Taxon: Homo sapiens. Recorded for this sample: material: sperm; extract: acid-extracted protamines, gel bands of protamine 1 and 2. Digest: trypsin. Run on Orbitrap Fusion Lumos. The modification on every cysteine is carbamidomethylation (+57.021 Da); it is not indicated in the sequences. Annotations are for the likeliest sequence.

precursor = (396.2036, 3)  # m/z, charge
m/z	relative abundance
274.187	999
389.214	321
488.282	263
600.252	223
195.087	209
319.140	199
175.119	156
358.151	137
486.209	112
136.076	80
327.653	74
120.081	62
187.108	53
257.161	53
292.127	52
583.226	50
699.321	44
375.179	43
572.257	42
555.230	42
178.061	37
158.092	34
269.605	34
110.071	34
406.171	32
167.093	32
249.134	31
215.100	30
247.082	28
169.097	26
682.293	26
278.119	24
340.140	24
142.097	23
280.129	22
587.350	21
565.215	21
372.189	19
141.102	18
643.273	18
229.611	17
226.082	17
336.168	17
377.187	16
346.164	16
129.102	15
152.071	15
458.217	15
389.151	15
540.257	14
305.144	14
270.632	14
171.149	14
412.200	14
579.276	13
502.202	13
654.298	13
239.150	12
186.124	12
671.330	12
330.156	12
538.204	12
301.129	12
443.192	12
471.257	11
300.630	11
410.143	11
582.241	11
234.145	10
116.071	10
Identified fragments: 175.119: y1; 274.187: y2; 389.214: y3; 488.282: y4; 587.350: y5; 195.087: b2; 358.151: b3; 486.209: b4; 600.252: b5; 300.630: b5^2+; 699.321: b6; 158.092: y1-NH3; 257.161: y2-NH3; 372.189: y3-NH3; 471.257: y4-NH3; 340.140: b3-H2O; 582.241: b5-H2O; 583.226: b5-NH3; 682.293: b6-NH3; 167.093: a2; 330.156: a3; 458.217: a4; 572.257: a5; 671.330: a6; 187.108: internal VD-CO; 215.100: internal VD; 292.127: internal YQ; 301.129: internal HY; 406.171: internal YQN; 110.071: Imm-H; 136.076: Imm-Y
Putative IDs: {"GHYQNVVDVR": "99%"}
Modifications: none
Formula: C51H79N17O16
Theoretical neutral mass: 1185.5891 Da
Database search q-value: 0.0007
Precursor neutral mass: 1185.589 Da
Residues whose order the peaks leave open: G1-H2